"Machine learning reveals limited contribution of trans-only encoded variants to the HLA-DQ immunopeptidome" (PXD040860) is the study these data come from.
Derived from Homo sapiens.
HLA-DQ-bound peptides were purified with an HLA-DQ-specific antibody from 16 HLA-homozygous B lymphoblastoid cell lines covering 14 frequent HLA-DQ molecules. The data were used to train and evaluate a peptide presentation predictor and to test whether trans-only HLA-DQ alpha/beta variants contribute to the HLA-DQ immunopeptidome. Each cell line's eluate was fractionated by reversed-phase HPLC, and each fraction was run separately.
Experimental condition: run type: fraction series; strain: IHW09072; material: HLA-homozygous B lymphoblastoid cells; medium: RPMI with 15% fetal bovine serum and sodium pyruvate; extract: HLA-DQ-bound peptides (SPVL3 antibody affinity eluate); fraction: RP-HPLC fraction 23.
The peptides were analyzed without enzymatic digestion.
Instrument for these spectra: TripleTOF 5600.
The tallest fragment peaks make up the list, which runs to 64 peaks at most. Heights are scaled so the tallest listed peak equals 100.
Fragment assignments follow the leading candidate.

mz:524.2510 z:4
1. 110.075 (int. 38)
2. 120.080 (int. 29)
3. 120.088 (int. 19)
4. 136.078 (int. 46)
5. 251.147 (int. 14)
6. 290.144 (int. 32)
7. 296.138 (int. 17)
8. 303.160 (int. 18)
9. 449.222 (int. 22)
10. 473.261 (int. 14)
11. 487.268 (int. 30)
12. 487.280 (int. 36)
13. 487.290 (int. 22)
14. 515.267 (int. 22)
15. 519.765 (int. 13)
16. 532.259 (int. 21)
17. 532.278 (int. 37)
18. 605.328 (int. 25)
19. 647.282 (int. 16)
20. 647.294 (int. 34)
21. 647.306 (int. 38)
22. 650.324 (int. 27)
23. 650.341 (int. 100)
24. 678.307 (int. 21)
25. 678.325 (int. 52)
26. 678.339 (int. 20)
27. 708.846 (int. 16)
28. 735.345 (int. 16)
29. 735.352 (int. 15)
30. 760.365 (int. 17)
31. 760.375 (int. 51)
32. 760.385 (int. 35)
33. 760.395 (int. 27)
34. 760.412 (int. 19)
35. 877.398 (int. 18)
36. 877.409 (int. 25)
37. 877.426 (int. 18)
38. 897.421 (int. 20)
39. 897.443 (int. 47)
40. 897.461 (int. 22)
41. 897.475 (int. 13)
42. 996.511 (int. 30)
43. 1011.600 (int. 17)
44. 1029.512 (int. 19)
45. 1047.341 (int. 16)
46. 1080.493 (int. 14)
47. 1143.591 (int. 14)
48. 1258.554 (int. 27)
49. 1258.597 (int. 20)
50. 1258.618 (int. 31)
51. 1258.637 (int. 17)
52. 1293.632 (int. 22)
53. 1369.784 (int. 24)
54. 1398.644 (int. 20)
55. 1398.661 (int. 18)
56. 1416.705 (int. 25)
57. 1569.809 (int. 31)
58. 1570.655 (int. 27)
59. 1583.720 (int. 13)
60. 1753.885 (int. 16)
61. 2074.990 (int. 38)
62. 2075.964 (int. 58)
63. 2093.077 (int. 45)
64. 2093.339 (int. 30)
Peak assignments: 290.144: y2+, 532.278: y4+, 647.294: y5+, 760.385: y6+, 897.443: y7+, 449.222: y7++, 996.511: y8+, 1258.597: y10+, 708.846: y12++, 647.306: y16+++, 515.267: b5+, 678.339: b6+, 735.352: b7+, 1398.661: y12-H2O+, 1080.493: b10-H2O+, 650.341: a6+, 120.080: F immonium, 136.078: Y immonium
Putative IDs:
1) GPRGFYGTFDVHLDLEDR (0.99)
Modifications: none; Molecular formula: C94H136N26O29; Matched intensity: 34%; Bonds covered: 11 of 17; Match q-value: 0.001; Source protein: Serine palmitoyltransferase 1 (SPTLC1, O15269); Taxon: Homo sapiens